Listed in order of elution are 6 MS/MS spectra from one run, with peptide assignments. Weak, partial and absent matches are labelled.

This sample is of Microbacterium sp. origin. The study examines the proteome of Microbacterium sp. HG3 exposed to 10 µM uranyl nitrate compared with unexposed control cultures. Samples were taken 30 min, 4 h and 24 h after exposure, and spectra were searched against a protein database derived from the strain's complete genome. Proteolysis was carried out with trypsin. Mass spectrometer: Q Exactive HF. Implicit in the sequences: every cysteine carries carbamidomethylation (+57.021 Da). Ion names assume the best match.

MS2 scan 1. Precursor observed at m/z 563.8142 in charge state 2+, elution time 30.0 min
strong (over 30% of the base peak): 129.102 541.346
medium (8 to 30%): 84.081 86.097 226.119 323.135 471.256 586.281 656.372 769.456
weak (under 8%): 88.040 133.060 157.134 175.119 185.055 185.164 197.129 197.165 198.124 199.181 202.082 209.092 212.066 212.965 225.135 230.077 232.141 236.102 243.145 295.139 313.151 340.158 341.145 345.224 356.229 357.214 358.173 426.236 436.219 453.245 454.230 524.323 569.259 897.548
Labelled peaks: 84.081 -> imm K-17; 86.097 -> imm L/I; 88.040 -> a1; 175.119 -> y1; 197.129 -> internal PV; 202.082 -> a2; 212.066 -> b2-18; 230.077 -> b2; 232.141 -> y2; 243.145 -> internal NK; 340.158 -> b3-18; 341.145 -> b3-17; 345.224 -> y3; 356.229 -> internal NKL; 357.214 -> internal KLD; 358.173 -> b3; 453.245 -> b4-18; 454.230 -> b4-17; 471.256 -> b4; 524.323 -> y5-17; 541.346 -> y5; 569.259 -> b5-17; 586.281 -> b5; 656.372 -> y6; 769.456 -> y7; 897.548 -> y8
Possible identities:
* DNKLDPVIGR - confident, 99%
PTMs: none; Precursor error: -0.3 ppm; Bonds covered: 7 of 9; Order taken from the database: D1-N2, P6-V7

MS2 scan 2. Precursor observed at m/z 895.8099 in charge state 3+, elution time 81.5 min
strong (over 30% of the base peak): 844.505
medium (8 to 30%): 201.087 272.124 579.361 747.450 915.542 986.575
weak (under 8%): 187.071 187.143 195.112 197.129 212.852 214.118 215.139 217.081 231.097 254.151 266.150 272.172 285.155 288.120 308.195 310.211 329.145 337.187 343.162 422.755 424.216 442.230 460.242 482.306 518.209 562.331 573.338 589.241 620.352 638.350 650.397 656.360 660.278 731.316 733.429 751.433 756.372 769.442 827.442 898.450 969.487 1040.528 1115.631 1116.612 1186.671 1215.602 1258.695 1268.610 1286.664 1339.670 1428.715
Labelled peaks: 187.143 -> a2; 195.112 -> internal PP; 197.129 -> b2-18; 201.087 -> internal EA; 214.118 -> internal AAA; 215.139 -> b2; 217.081 -> internal SE; 254.151 -> b3-18; 266.150 -> internal APP; 272.124 -> internal EAA; 272.172 -> y2; 285.155 -> internal AAAA; 308.195 -> internal PPL; 310.211 -> internal PVI; 337.187 -> internal AAPP; 343.162 -> internal GSTP; 422.755 -> y8(2+); 442.230 -> b5-18; 460.242 -> b5; 482.306 -> y4; 562.331 -> y5-17; 573.338 -> internal PPAPPL; 579.361 -> y5; 620.352 -> y13-18(2+); 638.350 -> b7-18; 650.397 -> y6; 656.360 -> b7; 747.450 -> y7; 751.433 -> b8-18; 769.442 -> b8; 844.505 -> y8; 915.542 -> y9; 986.575 -> y10; 1115.631 -> y11; 1186.671 -> y12; 1215.602 -> b12; 1286.664 -> b13; 1339.670 -> b14-18; 1428.715 -> b15
Possible identities:
* LTGSTPVITSEEAAAAAEAAPPAPPLPR - probable, 85%
PTMs: none; Precursor error: +2.1 ppm; Bonds covered: 17 of 27; Order taken from the database: L1-T2, G3-T5, P6-V7, T9-E12, P25-L26, P27-R28

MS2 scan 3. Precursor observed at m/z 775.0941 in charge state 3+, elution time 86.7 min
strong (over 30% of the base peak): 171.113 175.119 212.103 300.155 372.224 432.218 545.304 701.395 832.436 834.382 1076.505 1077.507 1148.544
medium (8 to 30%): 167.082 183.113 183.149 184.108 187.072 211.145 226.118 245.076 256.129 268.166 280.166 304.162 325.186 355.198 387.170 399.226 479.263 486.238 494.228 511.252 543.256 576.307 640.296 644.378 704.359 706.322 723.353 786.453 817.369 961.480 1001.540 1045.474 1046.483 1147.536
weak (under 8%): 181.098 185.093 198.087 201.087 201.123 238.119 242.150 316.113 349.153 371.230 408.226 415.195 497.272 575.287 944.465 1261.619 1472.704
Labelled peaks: 171.113 -> b2; 300.155 -> b3; 355.198 -> y3-17; 371.230 -> a4; 372.224 -> y3; 399.226 -> b4; 786.453 -> y7; 1001.540 -> y9
Possible identities:
* VAEVPLGGTAVGTGINTPLGFPQK - probable, 90%
PTMs: none; Precursor error: +0.9 ppm; Bonds covered: 6 of 23; Order taken from the database: V1-A2, P5-I15, N16-T17, P18-F21, P22-K24

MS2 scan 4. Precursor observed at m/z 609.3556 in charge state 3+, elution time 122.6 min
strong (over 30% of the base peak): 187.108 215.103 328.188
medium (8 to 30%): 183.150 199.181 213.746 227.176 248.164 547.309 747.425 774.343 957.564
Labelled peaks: 187.108 -> a2; 199.181 -> internal LL-28; 215.103 -> b2; 227.176 -> internal LL; 248.164 -> y2; 328.188 -> b3; 547.309 -> y5; 747.425 -> y7; 957.564 -> y9
Possible identities:
* DVLLIDVTPLSLGIETK - probable, 90%
PTMs: none; Precursor error: +0.1 ppm; Bonds covered: 6 of 16; Order taken from the database: D1-V2, L4-T8, P9-L10, S11-L12, G13-E15, T16-K17

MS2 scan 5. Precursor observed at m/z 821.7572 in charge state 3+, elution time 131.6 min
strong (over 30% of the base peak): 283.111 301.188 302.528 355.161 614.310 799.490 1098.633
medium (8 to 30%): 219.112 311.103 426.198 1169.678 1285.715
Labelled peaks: 283.111 -> a2; 301.188 -> y3; 311.103 -> b2; 1285.715 -> y12
Possible identities:
* M(ox)YDGIVQELIDEFGRLPGIGPK - possible, 60%

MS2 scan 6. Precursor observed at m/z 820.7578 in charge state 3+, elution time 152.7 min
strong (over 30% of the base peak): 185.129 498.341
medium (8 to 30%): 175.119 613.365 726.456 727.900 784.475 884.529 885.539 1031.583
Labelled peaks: 175.119 -> y1; 185.129 -> b2; 498.341 -> y4; 613.365 -> y5; 726.456 -> y6; 884.529 -> y8; 885.539 -> y8 isotope; 1031.583 -> y9
Possible identities:
* ALAADSDILLMDEAFSALDPLIR - probable, 90%
PTMs: none; Precursor error: -4.1 ppm; Bonds covered: 7 of 22; Order taken from the database: A1-L2, A3-A14, S16-A17, P20-I22